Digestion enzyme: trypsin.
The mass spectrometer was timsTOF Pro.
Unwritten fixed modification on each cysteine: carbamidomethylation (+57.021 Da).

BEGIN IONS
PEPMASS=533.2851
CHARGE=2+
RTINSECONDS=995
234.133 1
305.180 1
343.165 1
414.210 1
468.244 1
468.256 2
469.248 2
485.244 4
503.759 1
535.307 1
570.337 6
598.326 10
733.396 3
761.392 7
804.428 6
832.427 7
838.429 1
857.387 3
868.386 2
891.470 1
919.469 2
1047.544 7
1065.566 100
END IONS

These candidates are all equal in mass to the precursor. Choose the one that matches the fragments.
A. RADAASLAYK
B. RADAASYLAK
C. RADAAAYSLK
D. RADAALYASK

Result: D, RADAALYASK.

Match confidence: 0.99
Explained peaks:
1065.566 p
598.326 b6
832.427 b8
761.392 b7
570.337 a6
485.244 b5
733.396 a7
919.469 b9
468.244 y4
838.429 y8
891.470 a9
305.180 y3
414.210 b4